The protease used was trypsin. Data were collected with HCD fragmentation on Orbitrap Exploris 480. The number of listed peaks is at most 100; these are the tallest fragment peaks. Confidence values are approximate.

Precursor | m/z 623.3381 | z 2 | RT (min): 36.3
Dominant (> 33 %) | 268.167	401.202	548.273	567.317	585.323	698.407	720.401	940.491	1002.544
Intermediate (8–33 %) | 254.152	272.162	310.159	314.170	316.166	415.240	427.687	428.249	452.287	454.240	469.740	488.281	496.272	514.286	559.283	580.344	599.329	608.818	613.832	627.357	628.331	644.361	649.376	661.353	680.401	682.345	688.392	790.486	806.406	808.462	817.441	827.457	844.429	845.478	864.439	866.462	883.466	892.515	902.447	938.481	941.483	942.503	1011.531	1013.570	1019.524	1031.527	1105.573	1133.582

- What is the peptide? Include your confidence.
  SIAELAIFPAVD (near certain, 99%)

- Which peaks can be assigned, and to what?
  254.15 = b3-H2O | 268.17 = internal PAV | 272.16 = b3 | 314.17 = internal IAE | 316.17 = internal FPA | 401.20 = b4 | 496.27 = b5-H2O | 514.29 = b5 | 548.27 = y5 | 567.32 = b6-H2O | 585.32 = b6 | 661.35 = y6 | 680.40 = b7-H2O | 698.41 = b7 | 827.46 = b8-H2O | 845.48 = b8 | 1013.57 = b10

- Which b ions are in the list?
  b3, b4, b5, b6, b7, b8 and b10.

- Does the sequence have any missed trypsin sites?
  None.

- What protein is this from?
  ATP synthase subunit beta (atpD, Q1CX36), residues 343 to 354.

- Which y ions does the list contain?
  y5 and y6.